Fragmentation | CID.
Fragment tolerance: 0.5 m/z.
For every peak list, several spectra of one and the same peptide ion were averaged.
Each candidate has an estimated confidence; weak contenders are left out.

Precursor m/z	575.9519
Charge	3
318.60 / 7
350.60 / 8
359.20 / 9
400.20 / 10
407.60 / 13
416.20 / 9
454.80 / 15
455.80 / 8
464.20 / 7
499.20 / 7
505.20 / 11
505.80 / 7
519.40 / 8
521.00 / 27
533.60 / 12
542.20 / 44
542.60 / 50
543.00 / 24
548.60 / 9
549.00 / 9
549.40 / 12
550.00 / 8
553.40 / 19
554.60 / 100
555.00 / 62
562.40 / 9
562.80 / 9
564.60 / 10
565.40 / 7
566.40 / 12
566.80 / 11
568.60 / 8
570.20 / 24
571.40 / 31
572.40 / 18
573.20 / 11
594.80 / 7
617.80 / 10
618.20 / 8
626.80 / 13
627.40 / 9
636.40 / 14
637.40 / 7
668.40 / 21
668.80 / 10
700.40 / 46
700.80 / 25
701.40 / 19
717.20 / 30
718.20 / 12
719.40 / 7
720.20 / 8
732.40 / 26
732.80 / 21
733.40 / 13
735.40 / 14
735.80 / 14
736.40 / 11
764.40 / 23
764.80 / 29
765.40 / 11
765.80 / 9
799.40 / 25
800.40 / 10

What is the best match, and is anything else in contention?
TPGAM[+15.9949]ENPLVM[+15.9949]HQLR 99%

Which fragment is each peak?
359.20: b7^2
416.20: y3
464.20: b9^2
542.60: y14^3
553.40: y4
562.40: y9^2
570.20: precursor-H2O^3
626.80: y10^2
700.40: y5
717.20: b7
718.20: b7+i
720.20: b13^2
764.40: y13^2
799.40: y6
800.40: y6+i

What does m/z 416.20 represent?
That peak, m/z 416.20, is y3: the last 3 residues (QLR), charge 1+.

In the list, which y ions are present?
y3, y4, y5, y6, y9, y10, y13 and y14.